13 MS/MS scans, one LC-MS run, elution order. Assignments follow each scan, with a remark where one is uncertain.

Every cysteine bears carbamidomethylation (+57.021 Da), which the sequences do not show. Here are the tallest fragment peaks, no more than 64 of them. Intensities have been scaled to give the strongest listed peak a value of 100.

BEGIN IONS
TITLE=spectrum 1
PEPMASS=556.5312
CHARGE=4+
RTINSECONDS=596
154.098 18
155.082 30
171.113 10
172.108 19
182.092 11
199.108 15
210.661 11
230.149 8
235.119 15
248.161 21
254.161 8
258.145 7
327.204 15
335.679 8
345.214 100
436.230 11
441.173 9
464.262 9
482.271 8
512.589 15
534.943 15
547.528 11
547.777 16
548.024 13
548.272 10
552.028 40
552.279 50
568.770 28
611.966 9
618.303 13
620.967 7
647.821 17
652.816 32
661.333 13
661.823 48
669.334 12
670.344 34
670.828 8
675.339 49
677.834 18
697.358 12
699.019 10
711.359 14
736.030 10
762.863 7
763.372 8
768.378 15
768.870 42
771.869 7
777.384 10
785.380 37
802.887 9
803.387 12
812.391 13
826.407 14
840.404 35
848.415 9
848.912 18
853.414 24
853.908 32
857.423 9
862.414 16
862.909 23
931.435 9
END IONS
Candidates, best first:
1) QAPRPSGADRN[Deamidated]VSVDSTHPTK as its M+2 isotope, probability 0.85
Chemical formula: C91H149N31O34
Theoretical neutral mass: 2220.0883 Da
Protein: Target of Nesh-SH3 (ABI3BP, Q7Z7G0)
Species: Homo sapiens
Order not fixed by the main ion series: Q1-S13, S16-T17, T20-K21
Peak assignments: {"a2": 172.108, "b2-H2O": 182.092, "y2-H2O": 230.149, "y2": 248.161, "y3-H2O": 327.204, "y6²⁺": 335.679, "y3": 345.214, "b4-NH3": 436.230, "int(DSTH)": 441.173, "y4-H2O": 464.262, "y4": 482.271, "b13²⁺": 669.334, "y6": 670.344, "y7": 785.380, "b9-H2O": 862.414}

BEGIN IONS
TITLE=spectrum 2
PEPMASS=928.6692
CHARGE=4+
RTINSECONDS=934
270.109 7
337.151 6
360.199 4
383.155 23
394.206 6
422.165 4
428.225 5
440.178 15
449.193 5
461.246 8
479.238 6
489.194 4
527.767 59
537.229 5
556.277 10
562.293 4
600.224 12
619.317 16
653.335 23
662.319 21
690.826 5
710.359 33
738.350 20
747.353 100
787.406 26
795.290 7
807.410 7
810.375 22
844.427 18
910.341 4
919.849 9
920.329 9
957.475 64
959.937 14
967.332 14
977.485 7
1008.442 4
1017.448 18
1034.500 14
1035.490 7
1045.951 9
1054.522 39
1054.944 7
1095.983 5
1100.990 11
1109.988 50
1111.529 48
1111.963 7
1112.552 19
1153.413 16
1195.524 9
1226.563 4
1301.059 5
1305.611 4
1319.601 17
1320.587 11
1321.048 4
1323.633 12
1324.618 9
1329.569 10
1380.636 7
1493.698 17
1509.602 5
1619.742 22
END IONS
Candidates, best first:
1) VGDRGPAGPP[Oxidation]GGP[Oxidation]GDKGDP[Oxidation]GEDGQP[Oxidation]GPDGPP[Oxidation]GPAGTTGQR, probability 0.70
Peak assignments: {"int(GPD)": 270.109, "y3": 360.199, "int(P[Oxidation]GPD)": 383.155, "y8²⁺": 394.206, "b4": 428.225, "int(P[Oxidation]GPDG)": 440.178, "y4": 461.246, "y10²⁺": 479.238, "y11²⁺": 527.767, "int(P[Oxidation]GPDGP)": 537.229, "y12²⁺": 556.277, "y5": 562.293, "int(P[Oxidation]GEDGQ)": 600.224, "y6": 619.317, "b7": 653.335, "y14²⁺": 662.319, "y15²⁺": 690.826, "b8": 710.359, "y16-H2O²⁺": 738.350, "y16²⁺": 747.353, "y8": 787.406, "b9": 807.410, "b18²⁺": 810.375, "y9": 844.427, "y10": 957.475, "b21²⁺": 959.937, "b11": 977.485, "b22-H2O²⁺": 1008.442, "b22²⁺": 1017.448, "b12": 1034.500, "b23²⁺": 1045.951, "y11": 1054.522, "b24-H2O²⁺": 1100.990, "b24²⁺": 1109.988, "y13": 1226.563, "b28²⁺": 1301.059, "y14-H2O": 1305.611, "b15": 1319.601, "b29-NH3²⁺": 1321.048, "y14": 1323.633, "b29²⁺": 1329.569, "y15": 1380.636, "y16": 1493.698, "b18": 1619.742}

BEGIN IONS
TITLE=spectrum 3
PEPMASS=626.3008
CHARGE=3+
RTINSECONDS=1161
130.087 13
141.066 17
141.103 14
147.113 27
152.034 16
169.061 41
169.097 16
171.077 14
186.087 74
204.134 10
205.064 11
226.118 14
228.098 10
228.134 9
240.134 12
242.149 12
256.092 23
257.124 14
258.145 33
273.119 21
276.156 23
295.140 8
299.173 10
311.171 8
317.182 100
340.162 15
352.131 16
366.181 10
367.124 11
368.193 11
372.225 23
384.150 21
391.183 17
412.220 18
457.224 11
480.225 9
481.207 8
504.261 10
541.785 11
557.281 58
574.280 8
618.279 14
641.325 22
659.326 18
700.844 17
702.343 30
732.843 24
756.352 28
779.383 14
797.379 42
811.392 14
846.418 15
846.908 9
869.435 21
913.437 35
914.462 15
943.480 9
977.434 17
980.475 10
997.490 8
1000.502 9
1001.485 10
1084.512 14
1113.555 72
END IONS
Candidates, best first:
1) GQAGVM[Oxidation]GFP[Oxidation]GP[Oxidation]KGAAGEP[Oxidation]GK, probability 0.75
Peak assignments: {"y1-NH3": 130.087, "y1": 147.113, "b2-NH3": 169.061, "int(P[Oxidation]G)": 171.077, "b2": 186.087, "y2": 204.134, "int(M[Oxidation]G)": 205.064, "int(AGV)": 228.134, "int(P[Oxidation]K)": 242.149, "b3": 257.124, "y3-H2O": 299.173, "y3": 317.182, "int(M[Oxidation]GF)": 352.131, "int(P[Oxidation]GP[Oxidation]K)": 412.220, "y12²⁺": 557.281, "y6": 574.280, "y14²⁺": 659.326, "y15-CH4SO²⁺": 700.844, "y8": 702.343, "y15²⁺": 732.843, "y10": 943.480, "y11": 1000.502, "y12": 1113.555}

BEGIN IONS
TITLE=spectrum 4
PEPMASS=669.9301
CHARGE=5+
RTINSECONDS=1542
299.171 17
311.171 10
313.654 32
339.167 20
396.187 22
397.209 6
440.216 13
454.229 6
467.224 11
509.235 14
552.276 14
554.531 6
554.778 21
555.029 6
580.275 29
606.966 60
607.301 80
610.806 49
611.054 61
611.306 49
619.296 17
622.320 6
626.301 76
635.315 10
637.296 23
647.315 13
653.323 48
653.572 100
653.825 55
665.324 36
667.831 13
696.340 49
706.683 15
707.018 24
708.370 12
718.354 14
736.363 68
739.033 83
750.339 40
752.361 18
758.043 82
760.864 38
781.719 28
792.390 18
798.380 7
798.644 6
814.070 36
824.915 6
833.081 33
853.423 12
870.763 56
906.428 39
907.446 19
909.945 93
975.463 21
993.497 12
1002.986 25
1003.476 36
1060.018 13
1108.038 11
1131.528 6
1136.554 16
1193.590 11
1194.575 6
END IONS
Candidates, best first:
1) VGP[Oxidation]P[Oxidation]GPAGAP[Oxidation]GPAGPLGEP[Oxidation]GKEGPP[Oxidation]GLRGDP[Oxidation]GSHGR, probability 0.55
2) VGP[Oxidation]P[Oxidation]GPAGAP[Oxidation]GPAGPLGEP[Oxidation]GKEGP[Oxidation]PGLRGDP[Oxidation]GSHGR, probability 0.15
Peak assignments under the best match: {"int(P[Oxidation]GK)": 299.171, "y6²⁺": 313.654, "int(P[Oxidation]GPA)": 339.167, "int(P[Oxidation]GPAG)": 396.187, "int(PLGE)": 397.209, "b5": 440.216, "int(P[Oxidation]GPAGA)": 467.224, "int(P[Oxidation]P[Oxidation]GPAG)": 509.235, "y18³⁺": 606.966, "y18³⁺+i": 607.301, "y12²⁺": 619.296, "y6": 626.301, "b8-H2O": 647.315, "b8": 665.324, "y13²⁺": 667.831, "y14²⁺": 696.340, "y21³⁺": 706.683, "y21³⁺+i": 707.018, "a9": 708.370, "b9-H2O": 718.354, "b9": 736.363, "y22³⁺": 739.033, "y15-NH3²⁺": 752.361, "y23³⁺": 758.043, "y15²⁺": 760.864, "y24³⁺": 781.719, "y25³⁺": 814.070, "y16²⁺": 824.915, "y26³⁺": 833.081, "y17²⁺": 853.423, "y27³⁺": 870.763, "b11": 906.428, "b30³⁺": 907.446, "y18²⁺": 909.945, "y20²⁺": 1002.986, "b12": 1003.476, "y22²⁺": 1108.038, "b14": 1131.528, "y23²⁺": 1136.554}

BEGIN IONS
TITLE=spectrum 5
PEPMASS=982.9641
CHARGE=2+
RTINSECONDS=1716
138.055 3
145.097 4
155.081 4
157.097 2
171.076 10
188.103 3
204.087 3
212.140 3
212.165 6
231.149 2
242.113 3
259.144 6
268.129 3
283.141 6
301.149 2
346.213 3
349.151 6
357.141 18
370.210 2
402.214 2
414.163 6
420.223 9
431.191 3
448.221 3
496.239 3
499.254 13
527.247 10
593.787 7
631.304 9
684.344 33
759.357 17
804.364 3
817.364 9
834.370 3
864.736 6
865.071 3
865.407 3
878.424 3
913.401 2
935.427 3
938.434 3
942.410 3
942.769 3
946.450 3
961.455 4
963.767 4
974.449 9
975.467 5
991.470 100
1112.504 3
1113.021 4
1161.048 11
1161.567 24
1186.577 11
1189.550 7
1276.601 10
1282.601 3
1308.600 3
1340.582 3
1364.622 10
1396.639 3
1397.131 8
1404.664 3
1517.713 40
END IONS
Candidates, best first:
1) GVSGFP[Oxidation]GADGIP[Oxidation]GHP[Oxidation]GQGGPR, probability 0.50
2) GVSGFP[Oxidation]GADGIP[Oxidation]GHPGQGGP[Oxidation]R, probability 0.25
Peak assignments under the best match: {"int(GP)": 155.081, "b2": 157.097, "int(P[Oxidation]G)": 171.076, "int(P[Oxidation]GA)": 242.113, "b4-H2O": 283.141, "b4": 301.149, "int(P[Oxidation]GAD)": 357.141, "int(P[Oxidation]GADG)": 414.163, "a5": 420.223, "b5": 448.221, "y10²⁺": 496.239, "int(P[Oxidation]GADGI)": 527.247, "y7": 684.344, "y16²⁺": 759.357, "y9": 878.424, "b11": 974.449, "y10": 991.470, "y12": 1161.567, "y13": 1276.601, "y15": 1404.664, "y16": 1517.713}

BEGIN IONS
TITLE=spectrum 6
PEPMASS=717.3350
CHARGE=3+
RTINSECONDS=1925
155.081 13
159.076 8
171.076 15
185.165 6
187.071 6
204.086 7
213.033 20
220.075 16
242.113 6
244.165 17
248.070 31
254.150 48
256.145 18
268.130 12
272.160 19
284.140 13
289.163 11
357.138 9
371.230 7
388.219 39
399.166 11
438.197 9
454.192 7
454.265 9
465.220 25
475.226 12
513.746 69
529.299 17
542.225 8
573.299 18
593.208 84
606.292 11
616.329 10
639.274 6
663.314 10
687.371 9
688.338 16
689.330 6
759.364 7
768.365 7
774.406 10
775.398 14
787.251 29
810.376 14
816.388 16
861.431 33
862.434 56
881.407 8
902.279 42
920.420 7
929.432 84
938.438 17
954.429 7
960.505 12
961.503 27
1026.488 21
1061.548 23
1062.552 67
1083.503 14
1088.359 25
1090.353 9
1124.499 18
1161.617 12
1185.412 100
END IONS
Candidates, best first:
1) GEP[Oxidation]GPP[Oxidation]GPAGFAGPP[Oxidation]GADGQP[Oxidation]GAK, probability 0.35
Peak assignments: {"a2": 159.076, "b2": 187.071, "int(P[Oxidation]GA)": 242.113, "int(P[Oxidation]GP)": 268.130, "b4": 357.138, "y4": 388.219, "int(P[Oxidation]GPP[Oxidation]G)": 438.197, "b5": 454.192, "y10²⁺": 465.220, "y11²⁺": 513.746, "y6": 573.299, "y8": 759.364, "y9": 816.388, "y10": 929.432, "y11": 1026.488, "y12": 1083.503, "b13": 1124.499}

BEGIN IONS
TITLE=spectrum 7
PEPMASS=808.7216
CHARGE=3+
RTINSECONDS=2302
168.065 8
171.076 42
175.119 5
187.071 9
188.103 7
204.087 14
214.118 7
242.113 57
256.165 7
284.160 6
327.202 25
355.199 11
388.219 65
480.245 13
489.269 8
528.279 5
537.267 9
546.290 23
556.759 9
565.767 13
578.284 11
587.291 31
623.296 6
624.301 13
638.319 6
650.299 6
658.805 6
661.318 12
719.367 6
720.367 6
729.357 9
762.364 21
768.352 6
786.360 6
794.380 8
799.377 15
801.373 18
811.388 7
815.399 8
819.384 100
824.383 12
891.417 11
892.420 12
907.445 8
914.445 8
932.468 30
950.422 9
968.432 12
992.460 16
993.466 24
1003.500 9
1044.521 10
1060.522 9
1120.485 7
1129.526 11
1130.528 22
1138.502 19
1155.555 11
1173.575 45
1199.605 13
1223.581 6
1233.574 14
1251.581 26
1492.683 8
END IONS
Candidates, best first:
1) GETGPP[Oxidation]GP[Oxidation]VGSP[Oxidation]GLP[Oxidation]GAIGTDGTP[Oxidation]GAK, probability 0.35
2) GETGP[Oxidation]P[Oxidation]GPVGSP[Oxidation]GLP[Oxidation]GAIGTDGTP[Oxidation]GAK, probability 0.35
Peak assignments under the best match: {"int(P[Oxidation]G)": 171.076, "b2": 187.071, "int(P[Oxidation]GA)": 242.113, "int(P[Oxidation]GL)": 284.160, "int(LP[Oxidation]GA)": 355.199, "y4": 388.219, "int(PP[Oxidation]GP[Oxidation]V)": 480.245, "y5": 489.269, "y6-H2O": 528.279, "int(PP[Oxidation]GP[Oxidation]VG)": 537.267, "y6": 546.290, "y13-H2O²⁺": 578.284, "y13²⁺": 587.291, "y7": 661.318, "y16-NH3²⁺": 720.367, "y8": 762.364, "y9-H2O": 801.373, "y9": 819.384, "b9": 824.383, "y10-H2O": 914.445, "y10": 932.468, "b11-H2O": 950.422, "b11": 968.432, "y11": 1003.500, "y12": 1060.522, "b13-H2O": 1120.485, "b13": 1138.502, "y13-H2O": 1155.555, "y13": 1173.575, "b14-H2O": 1233.574, "b14": 1251.581, "b17": 1492.683}

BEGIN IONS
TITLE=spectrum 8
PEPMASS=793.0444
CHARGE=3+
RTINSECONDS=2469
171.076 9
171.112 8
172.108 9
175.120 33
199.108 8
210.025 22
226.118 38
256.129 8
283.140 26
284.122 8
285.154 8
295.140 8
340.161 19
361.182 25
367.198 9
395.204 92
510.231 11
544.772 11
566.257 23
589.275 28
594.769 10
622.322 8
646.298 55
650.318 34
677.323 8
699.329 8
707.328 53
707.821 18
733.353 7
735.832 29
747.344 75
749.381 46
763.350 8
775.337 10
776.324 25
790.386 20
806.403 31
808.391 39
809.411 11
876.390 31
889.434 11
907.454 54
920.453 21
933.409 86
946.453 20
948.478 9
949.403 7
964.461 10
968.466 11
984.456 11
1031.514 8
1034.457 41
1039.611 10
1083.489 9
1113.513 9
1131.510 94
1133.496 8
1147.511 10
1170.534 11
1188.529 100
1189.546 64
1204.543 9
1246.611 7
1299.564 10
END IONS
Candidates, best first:
1) TGPP[Oxidation]GP[Oxidation]P[Oxidation]GVVGPQGPTGETGPMGER, probability 0.35
2) TGP[Oxidation]P[Oxidation]GPP[Oxidation]GVVGPQGPTGETGPMGER, probability 0.35
Peak assignments under the best match: {"int(P[Oxidation]G)": 171.076, "int(PT-CO)": 171.112, "y1": 175.120, "int(PT)": 199.108, "int(PQ)": 226.118, "b3": 256.129, "int(GPQ)": 283.140, "int(P[Oxidation]GP[Oxidation])": 284.122, "y5²⁺": 295.140, "int(GPQG)": 340.161, "y3": 361.182, "y11²⁺": 566.257, "y5": 589.275, "y12²⁺": 594.769, "y6": 646.298, "y14²⁺": 707.328, "y15²⁺": 735.832, "y7": 747.344, "b9": 808.391, "y8": 876.390, "b10-H2O": 889.434, "b10": 907.454, "y9": 933.409, "b11-H2O": 946.453, "b11": 964.461, "y10": 1034.457, "y11-H2O": 1113.513, "y11": 1131.510, "y12-H2O": 1170.534, "y12": 1188.529, "b14": 1246.611, "y13-NH3": 1299.564}

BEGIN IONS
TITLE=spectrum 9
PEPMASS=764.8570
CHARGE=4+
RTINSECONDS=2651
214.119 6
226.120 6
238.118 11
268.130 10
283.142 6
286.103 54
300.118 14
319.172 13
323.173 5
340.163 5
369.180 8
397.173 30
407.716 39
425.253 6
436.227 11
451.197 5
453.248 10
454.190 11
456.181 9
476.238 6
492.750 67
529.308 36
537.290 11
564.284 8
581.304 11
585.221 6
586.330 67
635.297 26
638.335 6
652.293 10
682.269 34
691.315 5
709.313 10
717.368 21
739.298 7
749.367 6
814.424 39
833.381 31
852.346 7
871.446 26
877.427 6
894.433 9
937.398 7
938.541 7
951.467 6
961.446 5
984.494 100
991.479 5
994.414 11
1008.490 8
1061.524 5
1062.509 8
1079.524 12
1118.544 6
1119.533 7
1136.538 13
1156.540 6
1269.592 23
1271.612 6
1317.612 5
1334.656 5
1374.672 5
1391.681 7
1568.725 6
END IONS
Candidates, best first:
1) GPQGLQGQQGGAGPTGPP[Oxidation]GEP[Oxidation]GDP[Oxidation]GPMGPIGSR, probability 0.70
Peak assignments: {"int(PQ)": 226.120, "int(GPP[Oxidation])": 268.130, "b3": 283.142, "int(P[Oxidation]GD)": 286.103, "int(P[Oxidation]GE)": 300.118, "y3": 319.172, "b4": 340.163, "int(PP[Oxidation]GE)": 397.173, "y8²⁺": 407.716, "a5": 425.253, "y9²⁺": 436.227, "b5": 453.248, "y10²⁺": 492.750, "y5": 529.308, "b6-NH3": 564.284, "b6": 581.304, "y6": 586.330, "y13²⁺": 635.297, "y14-NH3²⁺": 691.315, "y7": 717.368, "b8-NH3": 749.367, "y8": 814.424, "y17²⁺": 833.381, "y9": 871.446, "b9-NH3": 877.427, "b9": 894.433, "b10": 951.467, "y10": 984.494, "b11": 1008.490, "b12-H2O": 1061.524, "b12-NH3": 1062.509, "b12": 1079.524, "b13-H2O": 1118.544, "b13-NH3": 1119.533, "b13": 1136.538, "y12": 1156.540, "y13": 1269.592, "b15-NH3": 1317.612, "b15": 1334.656, "b16": 1391.681}

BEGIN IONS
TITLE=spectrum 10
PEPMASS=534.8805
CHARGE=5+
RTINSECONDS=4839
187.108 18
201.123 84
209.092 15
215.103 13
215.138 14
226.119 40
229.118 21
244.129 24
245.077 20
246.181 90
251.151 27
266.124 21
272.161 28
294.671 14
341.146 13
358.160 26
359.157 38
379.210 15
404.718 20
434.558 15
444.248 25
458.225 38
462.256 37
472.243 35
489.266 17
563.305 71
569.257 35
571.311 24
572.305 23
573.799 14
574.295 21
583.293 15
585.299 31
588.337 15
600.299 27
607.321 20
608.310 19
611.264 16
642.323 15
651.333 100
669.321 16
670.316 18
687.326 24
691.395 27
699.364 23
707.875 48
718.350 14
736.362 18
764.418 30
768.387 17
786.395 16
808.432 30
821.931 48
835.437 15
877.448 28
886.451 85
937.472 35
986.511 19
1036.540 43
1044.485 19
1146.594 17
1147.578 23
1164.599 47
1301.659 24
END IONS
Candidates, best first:
1) VDKDLQSLEDILHQVEN[Deamidated]KTSEVK as its M+2 isotope, probability 0.70
2) VDKDLQSLEDILHQ[Deamidated]VENKTSEVK as its M+2 isotope, probability 0.15
3) VDKDLQSLEDILHQVENKTSEVK as its M+3 isotope, probability 0.05
Protein: Fibrinogen gamma chain (FGG, P02679)
Species: Homo sapiens
Peak assignments under the best match: {"a2": 187.108, "b2": 215.103, "y2": 246.181, "int(LED)": 358.160, "int(DKD)": 359.157, "int(LHQ)": 379.210, "y4-H2O": 444.248, "b4": 458.225, "y4": 462.256, "int(DKDL)": 472.243, "y5": 563.305, "b5": 571.311, "y6": 691.395, "b6": 699.364, "b7-H2O": 768.387, "b7": 786.395, "b20²⁺": 1147.578}

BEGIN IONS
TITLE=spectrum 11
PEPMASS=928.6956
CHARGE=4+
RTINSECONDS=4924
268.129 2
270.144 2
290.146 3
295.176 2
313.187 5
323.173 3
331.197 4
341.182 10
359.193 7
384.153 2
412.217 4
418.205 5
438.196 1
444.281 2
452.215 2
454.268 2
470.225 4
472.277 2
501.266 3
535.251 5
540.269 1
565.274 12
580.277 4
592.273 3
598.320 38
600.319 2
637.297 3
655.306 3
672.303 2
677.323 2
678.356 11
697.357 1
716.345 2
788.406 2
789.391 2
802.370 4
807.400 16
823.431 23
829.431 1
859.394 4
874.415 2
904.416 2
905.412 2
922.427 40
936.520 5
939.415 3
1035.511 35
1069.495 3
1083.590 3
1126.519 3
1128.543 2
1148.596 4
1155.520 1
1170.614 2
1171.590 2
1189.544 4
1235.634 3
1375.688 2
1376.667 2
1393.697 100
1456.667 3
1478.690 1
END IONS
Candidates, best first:
1) TGDAGPVGPP[Oxidation]GPP[Oxidation]GP[Oxidation]PGP[Oxidation]PGPPSAGFDFSFLPQPPQEK, probability 0.10
2) TGDAGPVGP[Oxidation]PGPP[Oxidation]GPP[Oxidation]GP[Oxidation]PGPPSAGFDFSFLPQPPQEK, probability 0.10
3) TGDAGPVGP[Oxidation]PGPP[Oxidation]GP[Oxidation]PGPP[Oxidation]GPPSAGFDFSFLPQPPQEK, probability 0.10
Peak assignments under the best match: {"int(GPP[Oxidation])": 268.129, "int(PQP)": 323.173, "b5-H2O": 384.153, "y7²⁺": 412.217, "int(P[Oxidation]GPP[Oxidation]G)": 438.196, "int(PPQE)": 452.215, "y4": 501.266, "int(PP[Oxidation]GPP[Oxidation]G)": 535.251, "b7-H2O": 580.277, "y5": 598.320, "b8-H2O": 637.297, "b8": 655.306, "int(PQPPQE)": 677.323, "y7": 823.431, "b11-H2O": 904.416, "b11": 922.427, "y8": 936.520, "y9": 1083.590, "y21²⁺": 1128.543, "y10": 1170.614, "b14": 1189.544, "b17": 1456.667}

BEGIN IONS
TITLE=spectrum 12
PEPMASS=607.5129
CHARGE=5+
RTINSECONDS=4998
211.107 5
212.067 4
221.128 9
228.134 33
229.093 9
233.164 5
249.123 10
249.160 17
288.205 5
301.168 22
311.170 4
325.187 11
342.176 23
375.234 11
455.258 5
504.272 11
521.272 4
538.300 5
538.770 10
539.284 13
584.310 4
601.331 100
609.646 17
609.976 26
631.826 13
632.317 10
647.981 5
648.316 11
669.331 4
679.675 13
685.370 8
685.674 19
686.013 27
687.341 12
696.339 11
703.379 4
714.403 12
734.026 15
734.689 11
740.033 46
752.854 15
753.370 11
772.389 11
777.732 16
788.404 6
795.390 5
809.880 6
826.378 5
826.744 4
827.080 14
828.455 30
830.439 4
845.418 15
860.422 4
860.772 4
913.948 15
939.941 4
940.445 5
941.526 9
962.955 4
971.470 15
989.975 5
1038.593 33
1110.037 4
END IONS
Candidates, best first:
1) LNNLTFLYLDHNALESVPLNLPESLR with a calcium ion in place of two protons (+37.947 Da); the site is not settled, probability 0.90
Protein: Mimecan (OGN, P20774)
Species: Homo sapiens
Peak assignments: {"b2-NH3": 211.107, "int(TF-CO)": 221.128, "b2": 228.134, "int(NN)": 229.093, "int(TF)": 249.123, "y2": 288.205, "y5²⁺": 301.168, "int(PLN)": 325.187, "b3": 342.176, "y3": 375.234, "b4": 455.258, "y4": 504.272, "b5-H2O": 538.300, "b5-NH3": 539.284, "y5-NH3": 584.310, "y5": 601.331, "y16³⁺": 609.646, "y16³⁺+i": 609.976, "y17³⁺": 647.981, "y17³⁺+i": 648.316, "b6-H2O": 685.370, "y18³⁺": 685.674, "y18³⁺+i": 686.013, "y12-H2O²⁺": 687.341, "y12²⁺": 696.339, "b6": 703.379, "y6": 714.403, "y19³⁺": 740.033, "y20³⁺": 777.732, "y14²⁺": 788.404, "y21³⁺": 826.744, "y7": 828.455, "y15²⁺": 845.418, "y22³⁺": 860.422, "y16²⁺": 913.948, "b16-H2O²⁺": 939.941, "b16-NH3²⁺": 940.445, "y8": 941.526, "y17-NH3²⁺": 962.955, "y17²⁺": 971.470, "b17-NH3²⁺": 989.975, "y9": 1038.593}

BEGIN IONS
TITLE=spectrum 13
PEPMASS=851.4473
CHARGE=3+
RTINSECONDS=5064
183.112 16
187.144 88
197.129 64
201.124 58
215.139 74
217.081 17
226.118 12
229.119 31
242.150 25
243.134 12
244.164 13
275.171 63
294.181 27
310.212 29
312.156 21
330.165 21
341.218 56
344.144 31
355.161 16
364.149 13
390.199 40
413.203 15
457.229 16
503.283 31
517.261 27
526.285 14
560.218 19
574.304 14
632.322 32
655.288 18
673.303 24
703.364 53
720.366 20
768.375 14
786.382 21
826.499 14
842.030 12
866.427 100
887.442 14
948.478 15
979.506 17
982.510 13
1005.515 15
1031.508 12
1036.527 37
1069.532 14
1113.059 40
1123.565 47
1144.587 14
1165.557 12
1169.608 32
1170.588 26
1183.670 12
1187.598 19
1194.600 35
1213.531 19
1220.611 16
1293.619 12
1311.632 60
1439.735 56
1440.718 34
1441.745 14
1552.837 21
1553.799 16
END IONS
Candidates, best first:
1) LTLSELDDIIKN[Deamidated]ASGIYAEIDGAK as its M+2 isotope, probability 0.75
2) LTLSELDDIIKNASGIYAEIDGAK as its M+3 isotope, probability 0.15
Protein: Laminin subunit alpha-4 (LAMA4, Q16363)
Species: Homo sapiens
Peak assignments under the best match: {"a2": 187.144, "b2-H2O": 197.129, "y2-NH3": 201.124, "b2": 215.139, "int(SE)": 217.081, "int(LD)": 229.119, "int(EL)": 243.134, "y3": 275.171, "b3-H2O": 310.212, "int(LSE-H2O)": 312.156, "int(LSE)": 330.165, "int(LDD)": 344.144, "int(YAE)": 364.149, "y4": 390.199, "int(LDDI)": 457.229, "y5": 503.283, "b5-H2O": 526.285, "y6": 632.322, "y7": 703.364, "y8": 866.427, "b8": 887.442, "y9": 979.506, "b9-H2O": 982.510, "y10": 1036.527, "y11": 1123.565, "y12": 1194.600, "b15-H2O": 1553.799}

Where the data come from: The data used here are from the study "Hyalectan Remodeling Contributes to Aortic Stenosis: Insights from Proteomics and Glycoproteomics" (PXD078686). Species: Homo sapiens. Sample conditions: material: aortic valve leaflet; extract: 4 M guanidine hydrochloride extract (core matrisome), deglycosylated. The protease used was trypsin. Peptides were fragmented with HCD and the spectra were recorded on Q Exactive HF.